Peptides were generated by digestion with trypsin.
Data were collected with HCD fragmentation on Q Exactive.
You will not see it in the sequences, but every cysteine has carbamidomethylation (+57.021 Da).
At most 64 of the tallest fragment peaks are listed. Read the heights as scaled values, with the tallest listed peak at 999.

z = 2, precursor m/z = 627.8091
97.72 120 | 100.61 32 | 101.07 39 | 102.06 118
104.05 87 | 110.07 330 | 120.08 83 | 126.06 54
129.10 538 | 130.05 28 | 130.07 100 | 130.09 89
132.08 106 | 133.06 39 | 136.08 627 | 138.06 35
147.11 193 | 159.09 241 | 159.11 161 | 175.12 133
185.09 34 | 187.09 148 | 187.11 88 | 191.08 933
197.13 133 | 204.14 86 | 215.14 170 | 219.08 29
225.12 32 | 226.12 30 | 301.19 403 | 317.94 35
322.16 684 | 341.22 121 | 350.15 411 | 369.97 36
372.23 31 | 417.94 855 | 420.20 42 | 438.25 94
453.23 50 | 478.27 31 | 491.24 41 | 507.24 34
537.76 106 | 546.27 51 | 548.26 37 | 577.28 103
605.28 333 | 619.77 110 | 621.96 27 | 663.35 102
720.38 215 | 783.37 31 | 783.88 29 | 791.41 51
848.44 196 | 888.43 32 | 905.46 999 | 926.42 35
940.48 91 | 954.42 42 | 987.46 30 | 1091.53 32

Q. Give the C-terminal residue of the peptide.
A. The residue is lysine (K).

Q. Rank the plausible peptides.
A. YWGGAGPQHPGK (99%)

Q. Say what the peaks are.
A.
101.07: Imm-Q
110.07: Imm-H
129.10: y1-18
130.09: y1-17
136.08: Imm-Y
147.11: y1
159.09: Imm-W
187.11: y2-17
204.14: y2
301.19: y3
322.16: a2
350.15: b2
420.20: int. GPQH
438.25: y4
453.23: y10^2
537.76: y11-17^2
546.27: y11^2
720.38: y7
791.41: y8
848.44: y9
888.43: y10-17
905.46: y10
954.42: b9
1091.53: y11

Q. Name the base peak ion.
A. The ion y10 accounts for m/z 905.46: the last 10 residues (GGAGPQHPGK), charge 1+.